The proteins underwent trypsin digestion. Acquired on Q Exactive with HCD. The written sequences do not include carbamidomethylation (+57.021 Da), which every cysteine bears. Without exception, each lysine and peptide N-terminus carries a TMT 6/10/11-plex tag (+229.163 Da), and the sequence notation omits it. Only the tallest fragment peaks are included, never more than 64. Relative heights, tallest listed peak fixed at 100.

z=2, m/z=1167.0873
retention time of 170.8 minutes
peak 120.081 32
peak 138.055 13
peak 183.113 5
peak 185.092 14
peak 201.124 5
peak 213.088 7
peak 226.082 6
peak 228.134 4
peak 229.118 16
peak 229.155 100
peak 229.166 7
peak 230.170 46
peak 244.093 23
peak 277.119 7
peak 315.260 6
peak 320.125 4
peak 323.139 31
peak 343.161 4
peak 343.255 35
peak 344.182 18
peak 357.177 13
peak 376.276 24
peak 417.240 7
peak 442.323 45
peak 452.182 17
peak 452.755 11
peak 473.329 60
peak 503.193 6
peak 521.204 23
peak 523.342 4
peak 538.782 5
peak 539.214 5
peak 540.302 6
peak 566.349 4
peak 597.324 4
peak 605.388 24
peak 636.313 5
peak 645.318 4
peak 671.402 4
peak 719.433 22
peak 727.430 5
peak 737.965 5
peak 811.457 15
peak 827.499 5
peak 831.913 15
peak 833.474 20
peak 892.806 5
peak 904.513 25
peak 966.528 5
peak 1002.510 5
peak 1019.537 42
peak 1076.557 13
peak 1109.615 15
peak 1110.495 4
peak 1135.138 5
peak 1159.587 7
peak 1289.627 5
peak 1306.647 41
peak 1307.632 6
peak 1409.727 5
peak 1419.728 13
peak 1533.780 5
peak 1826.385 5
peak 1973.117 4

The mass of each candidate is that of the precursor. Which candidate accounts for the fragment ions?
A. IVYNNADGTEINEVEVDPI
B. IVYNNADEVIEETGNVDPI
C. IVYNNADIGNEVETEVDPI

A

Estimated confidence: 99%
Annotation:
ion	m/z
int(DP-CO)	185.09
int(EV-CO)	201.12
int(DP)	213.09
int(NE-H2O)	226.08
int(IN)	228.13
int(EV)	229.12
y2	229.16
tag ion	230.17
int(NE)	244.09
a1	315.26
int(NEV)	343.16
b1	343.26
y3	344.18
int(EIN)	357.18
b2	442.32
b3	605.39
b4	719.43
b5	833.47
b6	904.51
b7-NH3	1002.51
b7	1019.54
b8	1076.56
b9-H2O	1159.59
b10-NH3	1289.63
b10	1306.65
b11	1419.73
b12	1533.78